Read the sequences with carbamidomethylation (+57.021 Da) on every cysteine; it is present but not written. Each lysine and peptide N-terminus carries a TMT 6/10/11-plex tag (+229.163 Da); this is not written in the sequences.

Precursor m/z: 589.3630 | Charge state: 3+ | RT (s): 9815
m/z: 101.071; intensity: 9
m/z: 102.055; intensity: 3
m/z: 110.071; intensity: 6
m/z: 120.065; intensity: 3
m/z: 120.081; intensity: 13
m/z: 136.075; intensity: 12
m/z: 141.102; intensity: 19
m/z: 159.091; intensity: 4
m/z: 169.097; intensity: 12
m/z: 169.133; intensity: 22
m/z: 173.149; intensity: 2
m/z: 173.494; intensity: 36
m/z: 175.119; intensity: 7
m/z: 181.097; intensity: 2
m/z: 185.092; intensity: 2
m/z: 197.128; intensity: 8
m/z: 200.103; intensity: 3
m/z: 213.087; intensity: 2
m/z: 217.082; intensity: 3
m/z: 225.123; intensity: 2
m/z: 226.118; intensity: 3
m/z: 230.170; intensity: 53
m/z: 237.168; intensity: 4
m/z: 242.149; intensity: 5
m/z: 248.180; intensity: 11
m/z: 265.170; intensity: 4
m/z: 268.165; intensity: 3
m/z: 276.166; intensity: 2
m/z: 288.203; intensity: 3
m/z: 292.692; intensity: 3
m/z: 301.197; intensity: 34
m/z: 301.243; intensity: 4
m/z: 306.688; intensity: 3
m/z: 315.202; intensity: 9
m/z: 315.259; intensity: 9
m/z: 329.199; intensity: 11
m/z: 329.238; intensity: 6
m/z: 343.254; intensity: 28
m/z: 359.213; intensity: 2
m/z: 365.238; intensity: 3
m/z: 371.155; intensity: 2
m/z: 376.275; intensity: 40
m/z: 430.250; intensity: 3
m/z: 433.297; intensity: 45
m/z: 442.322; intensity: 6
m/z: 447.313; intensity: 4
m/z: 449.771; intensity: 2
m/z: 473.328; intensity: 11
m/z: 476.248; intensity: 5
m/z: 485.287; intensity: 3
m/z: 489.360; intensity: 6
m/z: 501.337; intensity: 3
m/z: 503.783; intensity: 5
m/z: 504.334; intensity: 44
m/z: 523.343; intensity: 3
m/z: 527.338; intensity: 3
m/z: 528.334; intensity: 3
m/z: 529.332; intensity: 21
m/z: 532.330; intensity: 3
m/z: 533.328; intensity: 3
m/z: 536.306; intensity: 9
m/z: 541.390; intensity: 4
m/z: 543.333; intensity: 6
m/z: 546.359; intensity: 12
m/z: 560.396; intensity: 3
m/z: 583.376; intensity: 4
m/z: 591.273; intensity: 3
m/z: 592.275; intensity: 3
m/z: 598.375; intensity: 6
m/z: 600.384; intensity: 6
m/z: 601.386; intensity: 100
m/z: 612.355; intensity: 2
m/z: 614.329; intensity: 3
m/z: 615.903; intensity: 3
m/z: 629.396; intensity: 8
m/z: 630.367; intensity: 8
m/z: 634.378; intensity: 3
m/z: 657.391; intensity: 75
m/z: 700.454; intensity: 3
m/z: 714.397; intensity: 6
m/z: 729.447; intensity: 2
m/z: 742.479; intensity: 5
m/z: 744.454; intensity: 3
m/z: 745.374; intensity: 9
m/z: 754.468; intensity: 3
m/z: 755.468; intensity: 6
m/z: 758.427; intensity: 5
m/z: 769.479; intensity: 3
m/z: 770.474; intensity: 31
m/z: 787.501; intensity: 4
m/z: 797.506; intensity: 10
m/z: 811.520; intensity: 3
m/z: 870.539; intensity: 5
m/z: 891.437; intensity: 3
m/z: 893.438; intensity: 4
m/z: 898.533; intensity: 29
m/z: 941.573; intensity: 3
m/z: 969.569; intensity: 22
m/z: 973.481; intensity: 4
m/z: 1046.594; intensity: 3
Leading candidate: LWQLQAPVPAGK
Assignment confidence: 99%
Modifications: only the fixed ones | Molecular formula: C78[13C]8H138N18[15N]2O19 | Share of listed intensity explained: 65% | Precursor neutral mass: 1765.067 Da
Peaks accounted for: y1 at 376.275, y2 at 433.297, y3 at 504.334, y4 at 601.386, y4^2+ at 301.197, y5 at 700.454, y6 at 797.506, b1 at 343.254, b2 at 529.332, b3 at 657.391, b4 at 770.474, b5 at 898.533, b6 at 969.569, y4-H2O at 583.376, a1 at 315.259, a2 at 501.337, a3 at 629.396, a4 at 742.479, a5 at 870.539, a6 at 941.573, AP-CO internal at 141.102, AP internal at 169.097, PV-CO internal at 169.133, PV internal at 197.128, QA internal at 200.103, PAG internal at 226.118, QL internal at 242.149, APV internal at 268.165, imm Q at 101.071, imm W at 159.091, tag ion at 230.170

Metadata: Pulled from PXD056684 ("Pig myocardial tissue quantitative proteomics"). The sample comes from Sus scrofa domesticus. Sample conditions: strain: Large White; material: myocardial tissue. Cleavage enzyme: trypsin. Data were collected with HCD fragmentation on Orbitrap Fusion.